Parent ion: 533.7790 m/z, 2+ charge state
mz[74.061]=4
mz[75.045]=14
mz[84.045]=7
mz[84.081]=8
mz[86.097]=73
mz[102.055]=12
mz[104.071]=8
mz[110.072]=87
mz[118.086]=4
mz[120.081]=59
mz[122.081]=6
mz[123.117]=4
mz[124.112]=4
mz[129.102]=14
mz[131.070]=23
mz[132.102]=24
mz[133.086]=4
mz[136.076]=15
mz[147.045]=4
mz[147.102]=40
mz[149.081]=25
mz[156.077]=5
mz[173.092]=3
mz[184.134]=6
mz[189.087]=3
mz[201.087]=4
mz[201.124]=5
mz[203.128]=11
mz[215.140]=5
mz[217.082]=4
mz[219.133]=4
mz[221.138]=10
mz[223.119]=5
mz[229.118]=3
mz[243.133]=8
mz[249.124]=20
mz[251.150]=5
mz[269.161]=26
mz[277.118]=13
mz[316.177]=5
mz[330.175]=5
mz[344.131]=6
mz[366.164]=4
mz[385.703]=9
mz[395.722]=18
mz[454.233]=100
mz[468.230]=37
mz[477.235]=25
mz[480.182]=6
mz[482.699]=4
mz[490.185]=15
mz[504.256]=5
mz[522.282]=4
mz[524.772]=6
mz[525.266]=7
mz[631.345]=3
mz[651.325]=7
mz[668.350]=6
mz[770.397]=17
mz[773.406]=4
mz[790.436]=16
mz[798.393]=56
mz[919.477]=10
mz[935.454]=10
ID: FEARFFHL (99%)
Mods: none | Elemental formula: C53H71N13O11 | Monoisotopic mass: 1065.5396 Da | Precursor error: +3.6 ppm | Bond coverage: 6 of 7 | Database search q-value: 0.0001
Assigned peaks:
* 84.045 = imm(E-18)
* 86.097 = imm(L/I)
* 102.055 = imm(E)
* 110.072 = imm(H)
* 120.081 = imm(F)
* 132.102 = y1
* 173.092 = internal EA-28
* 201.087 = internal EA
* 249.124 = a2
* 251.150 = y2-18
* 269.161 = y2
* 277.118 = b2
* 395.722 = y6(2+)
* 468.230 = b7(2+)
* 504.256 = b4
* 522.282 = internal ARFF
* 524.772 = precursor-18(2+)
* 525.266 = precursor-17(2+)
* 651.325 = b5
* 770.397 = a6
* 773.406 = y6-17
* 790.436 = y6
* 798.393 = b6
* 919.477 = y7
* 935.454 = b7

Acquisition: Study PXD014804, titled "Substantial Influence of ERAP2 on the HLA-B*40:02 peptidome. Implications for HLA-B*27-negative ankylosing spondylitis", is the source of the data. Material from Homo sapiens was analysed. Experimental condition: strain: HMy2.C1R transfected with HLA-B*40:02; material: B lymphoblastoid cells; extract: HLA class I-bound peptides (W6/32 immunoaffinity, acid elution). Protease digestion: not performed. Instrument: Q Exactive, HCD.